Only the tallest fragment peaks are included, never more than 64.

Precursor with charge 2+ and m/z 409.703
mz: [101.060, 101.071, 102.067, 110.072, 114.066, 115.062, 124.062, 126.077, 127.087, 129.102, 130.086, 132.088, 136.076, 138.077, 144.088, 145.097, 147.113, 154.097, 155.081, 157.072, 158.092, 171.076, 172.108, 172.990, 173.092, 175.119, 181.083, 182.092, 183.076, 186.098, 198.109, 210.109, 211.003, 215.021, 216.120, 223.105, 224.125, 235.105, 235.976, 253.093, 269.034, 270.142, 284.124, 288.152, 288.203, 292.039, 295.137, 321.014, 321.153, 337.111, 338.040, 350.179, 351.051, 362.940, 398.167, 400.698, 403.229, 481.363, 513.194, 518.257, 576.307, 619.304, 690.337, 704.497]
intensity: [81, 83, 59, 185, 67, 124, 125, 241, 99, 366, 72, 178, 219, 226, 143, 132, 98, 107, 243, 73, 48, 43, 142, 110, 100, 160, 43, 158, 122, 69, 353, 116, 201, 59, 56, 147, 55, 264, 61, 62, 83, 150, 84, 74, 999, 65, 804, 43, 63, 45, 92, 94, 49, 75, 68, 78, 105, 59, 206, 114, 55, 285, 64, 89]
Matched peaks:
101.071	a1
158.092	y1-NH3
172.108	a2
175.119	y1
182.092	b2-H2O
183.076	b2-NH3
284.124	b3-NH3
288.203	y2
398.167	b4-H2O
400.698	parent-H2O++
403.229	y3
513.194	b5-H2O
518.257	y4
619.304	y5
690.337	y6
Best hit: QATDDLR
Posterior probability: 0.99
PTMs: none; Formula: C32H55N11O14; Cleavages seen: 6 of 6; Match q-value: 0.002; Protein: Slr0151 protein (slr0151, P74450); Residues: 237-243; Residues the ladder does not order: none

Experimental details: The sample was sourced from Synechocystis sp. PCC 6803. Recorded for this sample: strain: PCC 6803 wild type; material: cells; genotype: wild type carrying rhamnose-inducible FLAG-tagged protein plasmid; medium: CD medium, high-density cultivation; time: 24 h after rhamnose induction; extract: anti-FLAG co-immunoprecipitation eluate. The peptides result from digestion with trypsin. The spectra were recorded on Q Exactive HF. Fragment peaks have been charge-reduced to 1+ wherever their charge could be determined.